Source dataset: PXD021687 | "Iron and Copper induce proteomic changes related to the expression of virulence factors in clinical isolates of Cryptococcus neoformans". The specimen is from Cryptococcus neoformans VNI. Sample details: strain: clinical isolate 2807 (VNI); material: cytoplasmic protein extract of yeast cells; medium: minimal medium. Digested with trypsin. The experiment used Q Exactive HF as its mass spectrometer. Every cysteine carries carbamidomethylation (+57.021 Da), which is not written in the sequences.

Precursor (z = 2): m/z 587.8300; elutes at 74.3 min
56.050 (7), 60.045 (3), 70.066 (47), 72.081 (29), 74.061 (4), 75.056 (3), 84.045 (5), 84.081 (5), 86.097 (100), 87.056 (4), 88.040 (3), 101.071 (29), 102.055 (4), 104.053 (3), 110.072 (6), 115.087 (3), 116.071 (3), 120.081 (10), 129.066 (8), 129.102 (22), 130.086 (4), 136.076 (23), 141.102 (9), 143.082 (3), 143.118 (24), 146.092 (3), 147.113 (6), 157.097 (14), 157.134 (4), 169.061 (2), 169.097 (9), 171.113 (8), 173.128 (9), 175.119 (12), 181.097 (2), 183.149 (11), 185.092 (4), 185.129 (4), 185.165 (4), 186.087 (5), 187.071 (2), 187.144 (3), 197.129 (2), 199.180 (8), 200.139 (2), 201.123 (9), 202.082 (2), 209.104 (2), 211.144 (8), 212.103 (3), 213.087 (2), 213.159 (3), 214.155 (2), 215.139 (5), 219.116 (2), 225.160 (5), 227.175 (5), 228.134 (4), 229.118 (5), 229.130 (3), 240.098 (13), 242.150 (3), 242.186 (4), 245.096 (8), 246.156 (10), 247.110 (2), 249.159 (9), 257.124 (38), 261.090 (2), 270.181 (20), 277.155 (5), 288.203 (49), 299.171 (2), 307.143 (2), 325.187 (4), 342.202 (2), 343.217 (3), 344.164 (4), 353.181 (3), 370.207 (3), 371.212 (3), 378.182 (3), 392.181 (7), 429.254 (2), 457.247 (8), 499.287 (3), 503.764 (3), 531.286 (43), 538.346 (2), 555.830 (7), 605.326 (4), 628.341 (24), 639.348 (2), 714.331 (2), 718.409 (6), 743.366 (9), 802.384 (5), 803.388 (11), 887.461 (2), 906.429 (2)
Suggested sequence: IPM(ox)VITTDLR, 98%
Chemical formula: C51H91N13O16S
Share of listed intensity explained: 40%
Bonds covered: 6 of 9
Source protein: Probable electron transfer flavoprotein subunit beta (CNAG_01870, J9VXD6)
Location: 187-196
Protein's organism: Cryptococcus neoformans
Order not fixed by the main ion series: M3-V4, T6-D8
What each peak is:
86.097 → immonium L/I
288.203 → y2
70.066 → immonium P
531.286 → y9 2+
72.081 → immonium V
175.119 → y1
183.149 → a2
457.247 → b4
211.144 → b2
555.830 → prec-CH4SO 2+
718.409 → y6
605.326 → y5
74.061 → immonium T
344.164 → int PM(ox)V
104.053 → immonium M
499.287 → y9-CH4SO 2+
88.040 → immonium D
887.461 → b8
429.254 → a4